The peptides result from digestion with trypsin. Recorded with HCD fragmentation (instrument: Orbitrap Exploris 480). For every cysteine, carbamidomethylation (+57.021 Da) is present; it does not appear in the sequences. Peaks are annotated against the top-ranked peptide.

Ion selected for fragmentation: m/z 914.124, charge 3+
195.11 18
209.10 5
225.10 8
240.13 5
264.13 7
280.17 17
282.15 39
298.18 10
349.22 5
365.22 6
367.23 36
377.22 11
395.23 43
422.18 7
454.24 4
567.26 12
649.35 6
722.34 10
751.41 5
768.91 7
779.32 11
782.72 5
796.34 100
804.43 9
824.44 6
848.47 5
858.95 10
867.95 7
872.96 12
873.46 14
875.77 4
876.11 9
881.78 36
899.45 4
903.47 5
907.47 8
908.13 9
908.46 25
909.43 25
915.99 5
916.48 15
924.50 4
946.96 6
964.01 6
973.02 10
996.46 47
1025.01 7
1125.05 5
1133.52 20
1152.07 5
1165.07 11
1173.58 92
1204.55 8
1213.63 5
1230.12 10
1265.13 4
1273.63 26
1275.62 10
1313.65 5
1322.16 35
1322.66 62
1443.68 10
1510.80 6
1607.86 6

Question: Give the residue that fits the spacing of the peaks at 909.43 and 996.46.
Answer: Gap 87.03: serine (S), residue mass 87.03.

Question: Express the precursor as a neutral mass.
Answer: 2739.350 Da [(m/z − 1.00728) × 3].

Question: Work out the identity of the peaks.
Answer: 796.34 (y_6) | 1173.58 (y_22^2) | 1322.66 (y_25^2 13C) | 996.46 (y_8) | 395.23 (b_4) | 282.15 (b_3) | 881.78 (y_25^3) | 367.23 (a_4) | 1322.16 (y_25^2) | 1273.63 (y_24^2) | 908.46 (precursor-NH3^3) | 909.43 (y_7) | 1133.52 (y_9) | 195.11 (b_2) | 280.17 (internal PSL-H2O) | 916.48 (b_19^2) | 873.46 (b_18^2 13C) | 567.26 (y_9^2) | 872.96 (b_18^2) | 377.22 (b_4-H2O) | 1165.07 (y_22-NH3^2) | 779.32 (y_6-NH3) | 722.34 (y_13^2) | 973.02 (b_20^2) | 1443.68 (y_13) | 1230.12 (y_23^2) | 298.18 (internal PSL) | 804.43 (b_17^2) | 908.13 (precursor-H2O^3) | 1204.55 (y_10) | 907.47 (b_19-H2O^2) | 225.10 (internal HS) | 422.18 (y_3) | 768.91 (b_16^2) | 264.13 (b_3-H2O) | 1025.01 (y_19^2) | 946.96 (y_18^2) | 649.35 (b_13^2) | 964.01 (b_20-H2O^2) | 1607.86 (b_17) | 1125.05 (y_21^2) | 240.13 (internal PAA) | 1313.65 (y_25-NH3^2) | 848.47 (b_8) | 209.10 (internal AH) | 1265.13 (y_24-NH3^2) | 454.24 (internal PAER)

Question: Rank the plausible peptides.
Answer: PPSLPAERPGPPTPAAAHSIPYNSCR
Estimated confidence: very high, 99%